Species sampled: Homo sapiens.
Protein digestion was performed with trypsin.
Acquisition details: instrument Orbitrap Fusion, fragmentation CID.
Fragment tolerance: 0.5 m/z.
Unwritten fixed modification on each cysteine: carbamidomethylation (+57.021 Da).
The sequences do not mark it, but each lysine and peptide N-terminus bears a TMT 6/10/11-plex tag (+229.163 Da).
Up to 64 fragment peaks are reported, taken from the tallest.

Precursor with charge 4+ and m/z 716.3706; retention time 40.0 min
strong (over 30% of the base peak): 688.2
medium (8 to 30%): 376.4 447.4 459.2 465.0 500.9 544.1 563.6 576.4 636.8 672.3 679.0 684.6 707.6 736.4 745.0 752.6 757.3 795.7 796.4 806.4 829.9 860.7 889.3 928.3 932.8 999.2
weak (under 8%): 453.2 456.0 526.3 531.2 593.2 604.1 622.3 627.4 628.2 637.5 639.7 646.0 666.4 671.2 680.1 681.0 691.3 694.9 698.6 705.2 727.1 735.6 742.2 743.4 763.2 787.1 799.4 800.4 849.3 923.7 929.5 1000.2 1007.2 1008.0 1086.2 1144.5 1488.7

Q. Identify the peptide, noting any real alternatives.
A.
1) QTPADGEASGESEPAKGSEEAK | firm, 99%

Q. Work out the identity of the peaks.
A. y9++ 688.2 | b2 459.2 | y10++ 752.6 | y13++ 889.3 | y11++ or y20-H2O+++ 796.4 | y3 576.4 | b7 928.3 | b11++ 636.8 | y2 447.4 | y14++ 932.8 | y1 376.4 | y12++ 860.7 | b7++ 465.0 | b13++ 745.0 | b4 627.4 | y6 849.3 | b5 742.2 | b6 799.4 | y7++ 604.1 | b13 1488.7

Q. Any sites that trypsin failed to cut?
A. 1 altogether: after K16.

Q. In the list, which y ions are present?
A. y1, y2, y3, y6, y7, y9, y10, y12, y13 and y14.

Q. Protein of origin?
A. Solute carrier family 12 member 2 (SLC12A2, P55011), residues 115 to 136.